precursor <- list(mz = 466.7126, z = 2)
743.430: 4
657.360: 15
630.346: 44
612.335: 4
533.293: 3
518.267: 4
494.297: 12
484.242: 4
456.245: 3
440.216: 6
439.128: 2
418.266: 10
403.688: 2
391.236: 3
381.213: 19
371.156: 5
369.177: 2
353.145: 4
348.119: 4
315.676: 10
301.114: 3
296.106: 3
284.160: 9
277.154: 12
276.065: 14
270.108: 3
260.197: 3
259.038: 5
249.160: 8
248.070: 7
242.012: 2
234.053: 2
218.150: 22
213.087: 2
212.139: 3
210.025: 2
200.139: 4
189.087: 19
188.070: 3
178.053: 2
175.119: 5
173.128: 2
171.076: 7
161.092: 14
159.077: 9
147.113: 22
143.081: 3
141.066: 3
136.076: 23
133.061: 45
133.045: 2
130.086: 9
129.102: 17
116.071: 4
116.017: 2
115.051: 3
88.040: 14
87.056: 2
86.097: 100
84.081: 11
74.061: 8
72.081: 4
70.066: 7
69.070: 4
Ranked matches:
* DC(+57.02)YLYAK, 99%
Mods: carbamidomethylation on C2
Elemental formula: C42H61N9O13S
Error: -0.3 ppm
Share of listed intensity explained: 52%
Bonds covered: 5 of 6
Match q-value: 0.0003
Protein: Beta-galactosidase (PBR_1723, D8DW02)
Position in protein: 240-246
Protein's organism: Segatella baroniae
Order taken from the database: D1-C2
Fragment annotation: 84.081 = immonium K-17; 86.097 = immonium L/I; 88.040 = a1; 129.102 = y1-18; 130.086 = y1-17; 133.045 = immonium C(cam); 136.076 = immonium Y; 147.113 = y1; 200.139 = y2-18; 218.150 = y2; 248.070 = a2; 249.160 = internal-YL-28; 276.065 = b2; 277.154 = internal-YL; 381.213 = y3; 439.128 = b3; 440.216 = internal-YLY; 494.297 = y4; 657.360 = y5

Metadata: Biological source: Segatella baroniae B14. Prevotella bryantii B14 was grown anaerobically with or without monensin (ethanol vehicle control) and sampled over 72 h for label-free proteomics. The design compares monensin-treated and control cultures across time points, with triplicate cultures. Sample details: strain: B14; material: cells; medium: M2-B. Digest: trypsin. Precursors were fragmented using HCD; instrument: Q Exactive HF.